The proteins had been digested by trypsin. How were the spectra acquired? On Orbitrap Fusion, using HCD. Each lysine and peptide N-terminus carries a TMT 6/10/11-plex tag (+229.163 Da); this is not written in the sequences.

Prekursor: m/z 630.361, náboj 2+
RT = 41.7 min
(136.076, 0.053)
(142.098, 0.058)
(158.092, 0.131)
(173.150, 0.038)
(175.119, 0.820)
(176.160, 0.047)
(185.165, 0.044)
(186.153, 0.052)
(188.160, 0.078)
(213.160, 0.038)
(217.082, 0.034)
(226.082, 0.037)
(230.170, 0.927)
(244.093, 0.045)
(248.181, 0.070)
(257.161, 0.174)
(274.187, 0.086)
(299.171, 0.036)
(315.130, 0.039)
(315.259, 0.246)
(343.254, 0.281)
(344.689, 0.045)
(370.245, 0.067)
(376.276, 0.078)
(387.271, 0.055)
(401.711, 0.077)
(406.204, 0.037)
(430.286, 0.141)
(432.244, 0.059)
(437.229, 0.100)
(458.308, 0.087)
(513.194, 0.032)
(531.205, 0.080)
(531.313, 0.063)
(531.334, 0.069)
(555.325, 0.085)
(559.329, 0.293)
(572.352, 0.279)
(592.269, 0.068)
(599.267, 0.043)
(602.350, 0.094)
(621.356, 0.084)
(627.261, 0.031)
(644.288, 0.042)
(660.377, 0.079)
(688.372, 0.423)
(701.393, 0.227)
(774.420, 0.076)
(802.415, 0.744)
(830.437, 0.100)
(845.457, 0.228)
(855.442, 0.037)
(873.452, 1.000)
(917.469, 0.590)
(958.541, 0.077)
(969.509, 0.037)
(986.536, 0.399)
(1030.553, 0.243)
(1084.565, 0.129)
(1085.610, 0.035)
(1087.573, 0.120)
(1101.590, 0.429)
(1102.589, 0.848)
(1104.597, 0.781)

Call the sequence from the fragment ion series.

Precursor: m/z 630.361; charge: 2+; neutral mass: 1258.707 Da.

Starting from water plus a proton (19.018), the y series reads from the C-terminus:
y1 175.119: +156.101 = R
y2 274.187: +99.068 = V
y3 387.271: +113.084 = L/I
y4 458.308: +71.037 = A
y5 572.352: +114.044 = N
y6 701.393: +129.041 = E
y7 830.437: +129.044 = E
y8 917.469: +87.032 = S
End of the y ladder to MH+: 342.25 = L/I with the terminal +229.16

b series read N-terminus first; origin at a proton (1.007):
b1 343.254: +342.247 = L/I with the terminal +229.16
b2 430.286: +87.032 = S
b3 559.329: +129.043 = E
b4 688.372: +129.043 = E
b5 802.415: +114.043 = N
b6 873.452: +71.037 = A
b7 986.536: +113.084 = L/I
b8 1085.610: +99.074 = V
Step from the final b ion to the whole peptide (MH+ - H2O): 156.09 = R

Answer: the peptide is LSEENALVR, with calculated mass 1258.708 Da. These steps cannot tell L from I.

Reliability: 0.99
Peak assignments:
158.092,y1-NH3
175.119,y1
185.165,internal LV-CO
213.160,internal LV
217.082,internal SE
226.082,internal EN-H2O
230.170,cleaved tag
244.093,internal EN
257.161,y2-NH3
274.187,y2
299.171,internal NAL
315.130,internal ENA
315.259,a1
343.254,b1
370.245,y3-NH3
387.271,y3
430.286,b2
458.308,y4
531.334,a3
555.325,y5-NH3
559.329,b3
572.352,y5
621.356,p-H2O 2+
660.377,a4
688.372,b4
701.393,y6
774.420,a5
802.415,b5
830.437,y7
845.457,a6
855.442,b6-H2O
873.452,b6
917.469,y8
958.541,a7
969.509,b7-NH3
986.536,b7
1085.610,b8